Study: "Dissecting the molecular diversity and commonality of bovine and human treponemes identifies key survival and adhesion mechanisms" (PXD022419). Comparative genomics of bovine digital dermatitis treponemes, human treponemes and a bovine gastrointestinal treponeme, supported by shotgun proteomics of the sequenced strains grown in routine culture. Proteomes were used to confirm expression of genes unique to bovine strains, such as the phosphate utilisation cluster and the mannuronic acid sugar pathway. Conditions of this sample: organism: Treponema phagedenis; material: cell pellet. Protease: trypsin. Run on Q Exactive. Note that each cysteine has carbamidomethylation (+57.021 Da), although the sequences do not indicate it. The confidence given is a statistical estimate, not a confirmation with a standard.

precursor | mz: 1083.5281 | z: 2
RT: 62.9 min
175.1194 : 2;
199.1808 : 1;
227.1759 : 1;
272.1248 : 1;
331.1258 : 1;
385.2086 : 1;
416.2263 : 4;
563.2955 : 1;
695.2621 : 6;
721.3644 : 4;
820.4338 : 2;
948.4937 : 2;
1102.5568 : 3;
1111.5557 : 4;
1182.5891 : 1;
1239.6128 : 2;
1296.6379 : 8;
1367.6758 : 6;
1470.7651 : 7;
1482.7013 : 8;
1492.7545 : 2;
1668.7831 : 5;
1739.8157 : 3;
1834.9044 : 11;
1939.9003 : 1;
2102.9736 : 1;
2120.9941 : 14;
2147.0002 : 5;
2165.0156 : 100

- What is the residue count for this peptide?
  The peptide is 21 residues long.

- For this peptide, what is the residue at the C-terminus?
  That is arginine (R).

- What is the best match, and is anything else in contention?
  IIAEAWDAGGAYQVGTFPGSR
Chance of being right: 0.90

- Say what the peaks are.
  1296.6379: y13 | 1482.7013: y15 | 1367.6758: y14 | 1668.7831: y16 | 416.2263: y4 | 721.3644: y7 | 1111.5557: y10 | 1739.8157: y17 | 175.1194: y1 | 820.4338: y8 | 1239.6128: y12 | 948.4937: y9 | 563.2955: y5 | 1182.5891: y11 | 1939.9003: y19 | 227.1759: b2 | 272.1248: internal AEA | 199.1808: a2 | 385.2086: internal IAEA

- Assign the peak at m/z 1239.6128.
  That peak, m/z 1239.6128, is y12: the last 12 residues (GAYQVGTFPGSR), charge 1+.

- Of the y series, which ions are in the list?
  y1, y4, y5, y7, y8, y9, y10, y11, y12, y13, y14, y15, y16, y17 and y19.

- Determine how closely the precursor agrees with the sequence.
  The theoretical value, m/z 1083.5344, yields a relative error of -5.8 ppm.

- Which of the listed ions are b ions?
  b2.